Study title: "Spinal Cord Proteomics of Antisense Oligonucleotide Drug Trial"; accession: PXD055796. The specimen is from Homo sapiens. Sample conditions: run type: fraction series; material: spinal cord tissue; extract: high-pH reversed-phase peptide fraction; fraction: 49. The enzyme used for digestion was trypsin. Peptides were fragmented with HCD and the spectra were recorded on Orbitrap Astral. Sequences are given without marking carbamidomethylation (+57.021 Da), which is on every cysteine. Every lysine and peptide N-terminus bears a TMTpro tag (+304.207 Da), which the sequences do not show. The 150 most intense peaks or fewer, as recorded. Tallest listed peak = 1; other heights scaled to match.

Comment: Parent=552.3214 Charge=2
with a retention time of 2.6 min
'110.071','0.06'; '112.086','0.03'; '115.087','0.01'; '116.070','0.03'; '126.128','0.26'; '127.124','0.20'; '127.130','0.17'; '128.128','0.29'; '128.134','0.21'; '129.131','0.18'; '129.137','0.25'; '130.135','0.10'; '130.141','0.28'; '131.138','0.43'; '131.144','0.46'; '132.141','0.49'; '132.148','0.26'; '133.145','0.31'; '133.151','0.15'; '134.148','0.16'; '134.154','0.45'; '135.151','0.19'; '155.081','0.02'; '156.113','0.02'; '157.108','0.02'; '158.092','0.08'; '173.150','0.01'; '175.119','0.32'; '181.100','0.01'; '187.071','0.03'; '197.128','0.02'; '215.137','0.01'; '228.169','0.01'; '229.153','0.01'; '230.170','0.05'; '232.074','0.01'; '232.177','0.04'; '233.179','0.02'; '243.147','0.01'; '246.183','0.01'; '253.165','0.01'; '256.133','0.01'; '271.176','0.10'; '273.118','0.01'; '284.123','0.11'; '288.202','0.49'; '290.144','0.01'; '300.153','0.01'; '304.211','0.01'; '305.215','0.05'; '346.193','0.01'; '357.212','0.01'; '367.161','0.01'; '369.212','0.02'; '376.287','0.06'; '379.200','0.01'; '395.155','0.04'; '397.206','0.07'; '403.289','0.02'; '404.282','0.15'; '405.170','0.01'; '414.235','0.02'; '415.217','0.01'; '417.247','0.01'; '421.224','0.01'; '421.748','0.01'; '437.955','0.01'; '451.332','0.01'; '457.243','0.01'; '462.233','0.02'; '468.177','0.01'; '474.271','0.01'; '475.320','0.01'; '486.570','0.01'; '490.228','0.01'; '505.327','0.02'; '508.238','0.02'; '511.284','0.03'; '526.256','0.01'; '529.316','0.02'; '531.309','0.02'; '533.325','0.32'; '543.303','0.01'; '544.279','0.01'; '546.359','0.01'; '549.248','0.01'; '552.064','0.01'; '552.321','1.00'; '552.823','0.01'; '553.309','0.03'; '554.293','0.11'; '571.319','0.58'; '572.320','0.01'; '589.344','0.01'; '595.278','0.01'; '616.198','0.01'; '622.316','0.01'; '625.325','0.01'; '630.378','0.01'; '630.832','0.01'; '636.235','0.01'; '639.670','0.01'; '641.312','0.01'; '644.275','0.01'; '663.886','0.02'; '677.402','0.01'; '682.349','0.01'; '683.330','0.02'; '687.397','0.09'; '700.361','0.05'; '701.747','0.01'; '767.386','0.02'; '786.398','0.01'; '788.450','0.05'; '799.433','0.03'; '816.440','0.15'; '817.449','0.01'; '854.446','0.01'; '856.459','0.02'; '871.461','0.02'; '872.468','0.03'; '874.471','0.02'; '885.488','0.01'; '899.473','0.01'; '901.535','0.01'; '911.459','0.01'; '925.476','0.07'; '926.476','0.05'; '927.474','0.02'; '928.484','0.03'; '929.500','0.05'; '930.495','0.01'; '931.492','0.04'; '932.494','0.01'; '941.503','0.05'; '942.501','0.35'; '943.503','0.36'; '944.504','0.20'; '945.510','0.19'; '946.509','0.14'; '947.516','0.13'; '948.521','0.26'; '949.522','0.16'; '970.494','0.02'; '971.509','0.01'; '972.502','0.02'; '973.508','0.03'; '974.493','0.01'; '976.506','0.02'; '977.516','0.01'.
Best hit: VEPGELR
Certainty: 0.99
Competing matches: none
Formula: C42[13C]7H83N11[15N]2O15 | Monoisotopic mass: 1102.6307 Da | Mass error: -2.2 ppm | Intensity explained: 73% | Bonds covered: 6 of 6 | From protein: Hyaluronan and proteoglycan link protein 2 (HAPLN2, Q9GZV7) | Location: 73-79 | Protein's organism: Homo sapiens | Order not fixed by the main ion series: none
Explained peaks: 112.086 (imm(R-NH3)); 126.128 (reporter); 127.124 (reporter); 127.130 (reporter); 128.128 (reporter); 128.134 (reporter); 129.131 (reporter); 129.137 (reporter); 130.135 (reporter); 130.141 (reporter); 131.138 (reporter); 131.144 (reporter); 132.141 (reporter); 132.148 (reporter); 133.145 (reporter); 133.151 (reporter); 134.148 (reporter); 134.154 (reporter); 135.151 (reporter); 155.081 (internal PG); 157.108 (y1-H2O); 158.092 (y1-NH3); 175.119 (y1); 187.071 (internal GE); 271.176 (y2-NH3); 284.123 (internal EPG); 288.202 (y2); 300.153 (internal GEL); 305.215 (intact tag); 376.287 (a1); 397.206 (internal PGEL); 404.282 (b1); 417.247 (y3); 457.243 (y4-NH3); 474.271 (y4); 505.327 (a2); 533.325 (b2); 552.321 (parent^2+); 552.823 (parent^2+ isotope); 554.293 (y5-NH3); 571.319 (y5); 572.320 (y5 isotope); 630.378 (b3); 682.349 (y6-H2O); 683.330 (y6-NH3); 687.397 (b4); 700.361 (y6); 788.450 (a5); 816.440 (b5); 817.449 (b5 isotope)